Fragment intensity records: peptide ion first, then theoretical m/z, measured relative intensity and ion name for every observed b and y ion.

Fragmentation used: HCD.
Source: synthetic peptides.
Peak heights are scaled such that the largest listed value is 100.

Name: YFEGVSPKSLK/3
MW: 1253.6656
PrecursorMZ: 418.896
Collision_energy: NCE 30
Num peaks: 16
147.113 46 y1
260.197 7 y2
286.692 15 y5 2+
311.139 12 b2
330.208 37 y6 2+
347.229 21 y3
379.742 5 y7 2+
408.253 40 y8 2+
472.774 37 y9 2+
475.324 9 y4
546.308 25 y10 2+
572.377 81 y5
659.409 100 y6
758.477 13 y7
815.499 84 y8
944.541 18 y9

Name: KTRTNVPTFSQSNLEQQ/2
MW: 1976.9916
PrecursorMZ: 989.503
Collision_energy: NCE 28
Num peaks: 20
147.076 18 y1
275.135 27 y2
404.178 9 y3
517.262 5 y4
601.342 7 b5
630.838 5 b11 2+
700.410 100 b6
718.337 5 y6
731.376 19 b13 2+
787.918 26 b14 2+
797.463 5 b7
852.439 51 b15 2+
898.510 7 b8
916.469 85 b16 2+
925.456 15 y16 2+
933.427 6 y8
1045.579 25 b9
1260.670 11 b11
1278.596 23 y11
1461.745 6 b13

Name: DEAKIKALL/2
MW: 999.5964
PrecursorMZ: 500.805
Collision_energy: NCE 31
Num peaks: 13
132.102 100 y1
245.077 80 b2
245.186 27 y2
378.771 33 y7 2+
435.258 39 b8 2+
443.292 16 y8 2+
444.318 27 y4
557.293 16 b5
557.402 33 y5
685.497 37 y6
756.425 29 b7
756.534 27 y7
869.509 27 b8

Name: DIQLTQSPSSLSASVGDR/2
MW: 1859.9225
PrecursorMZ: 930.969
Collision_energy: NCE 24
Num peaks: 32
175.119 5 y1
229.118 12 b2
290.146 2 y2
347.167 24 y3
357.177 65 b3
446.236 7 y4
470.261 31 b4
533.268 16 y5
538.273 1 y11 2+
571.309 30 b5
604.305 8 y6
645.818 2 y13 2+
691.337 25 y7
696.342 2 y14 2+
699.367 6 b6
752.884 7 y15 2+
786.399 35 b7
804.421 5 y8
816.913 17 y16 2+
891.453 6 y9
978.485 5 y10
1057.516 4 b10
1075.538 100 y11
1162.570 71 y12
1170.600 4 b11
1257.632 1 b12
1290.628 38 y13
1328.669 2 b13
1391.676 47 y14
1415.701 1 b14
1504.760 15 y15
1514.770 1 b15

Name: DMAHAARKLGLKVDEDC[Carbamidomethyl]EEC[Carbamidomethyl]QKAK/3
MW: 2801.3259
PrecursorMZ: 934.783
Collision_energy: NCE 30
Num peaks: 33
147.113 12 y1
218.150 31 y2
247.075 12 b2
346.245 19 y3
455.171 25 b4
474.303 6 y4
526.208 12 b5
526.277 6 b10 2+
582.819 25 b11 2+
597.245 6 b6
634.334 12 y5
646.866 100 b12 2+
696.401 81 b13 2+
753.914 62 b14 2+
763.377 12 y6
818.435 44 b15 2+
819.859 19 y13 2+
875.949 75 b16 2+
881.441 12 b8
892.419 31 y7
955.964 12 b17 2+
1020.485 25 b18 2+
1052.450 25 y8
1085.007 38 b19 2+
1139.070 12 y19 2+
1164.631 12 b11
1165.022 19 b20 2+
1167.477 19 y9
1174.589 25 y20 2+
1229.051 38 b21 2+
1293.099 12 b22 2+
1296.520 12 y10
1411.546 19 y11

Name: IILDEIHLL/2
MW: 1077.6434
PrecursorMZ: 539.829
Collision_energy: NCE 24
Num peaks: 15
132.102 1 y1
227.175 45 b2
245.186 2 y2
340.259 4 b3
382.245 4 y3
426.745 3 y7 2+
474.282 2 b8 2+
483.287 5 y8 2+
495.329 4 y4
584.329 2 b5
624.372 4 y5
739.398 18 y6
834.472 4 b7
852.483 100 y7
965.567 8 y8

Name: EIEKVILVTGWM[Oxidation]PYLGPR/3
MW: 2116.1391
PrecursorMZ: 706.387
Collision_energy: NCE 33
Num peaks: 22
175.119 2 y1
243.134 3 b2
272.172 2 y2
329.193 10 y3
351.700 6 y6 2+
372.177 1 b3
425.218 3 y7 2+
442.277 8 y4
500.271 2 b4
518.258 1 y8 2+
599.340 5 b5
605.341 6 y5
702.393 100 y6
712.424 7 b6
825.508 6 b7
849.429 12 y7
924.576 5 b8
1025.624 1 b9
1035.508 2 y8
1082.646 5 b10
1092.530 3 y9
1193.577 4 y10

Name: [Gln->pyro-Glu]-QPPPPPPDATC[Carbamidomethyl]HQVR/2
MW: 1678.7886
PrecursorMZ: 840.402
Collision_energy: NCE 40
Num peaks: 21
175.119 14 y1
209.092 100 b2
274.187 3 y2
306.145 45 b3
402.246 5 y3
436.214 2 y7 2+
493.727 3 y8 2+
539.305 8 y4
542.254 24 y9 2+
590.780 49 y10 2+
639.306 13 y11 2+
687.833 5 y12 2+
699.336 4 y5
800.383 6 y6
871.420 43 y7
986.447 10 y8
1083.500 33 y9
1180.553 44 y10
1277.606 38 y11
1374.658 14 y12
1471.711 4 y13

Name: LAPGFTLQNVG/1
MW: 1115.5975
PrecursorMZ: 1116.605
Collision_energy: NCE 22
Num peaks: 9
417.209 1 y4
530.293 1 y5
587.319 3 b6
631.341 3 y6
700.403 8 b7
828.461 13 b8
932.484 100 y9
942.504 10 b9
1041.573 44 b10

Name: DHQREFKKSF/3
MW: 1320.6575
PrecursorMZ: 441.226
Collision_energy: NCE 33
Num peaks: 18
166.086 88 y1
253.093 90 b2
253.118 40 y2
269.130 10 b4 2+
328.692 8 y5 2+
333.651 10 b5 2+
381.152 6 b3
381.213 12 y3
407.186 6 b6 2+
471.233 23 b7 2+
535.293 100 y8 2+
537.253 4 b4
578.797 27 b9 2+
603.823 4 y9 2+
656.377 4 y5
666.295 8 b5
813.364 6 b6
941.459 17 b7

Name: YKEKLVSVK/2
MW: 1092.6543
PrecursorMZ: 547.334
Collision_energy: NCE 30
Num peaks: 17
147.113 70 y1
246.181 10 y2
292.166 35 b2
333.213 27 y3
421.208 12 b3
432.282 9 y4
465.803 51 y8 2+
474.282 7 b8 2+
545.366 15 y5
549.303 5 b4
662.387 43 b5
673.461 25 y6
761.456 22 b6
802.503 100 y7
848.488 8 b7
930.598 9 y8
947.556 15 b8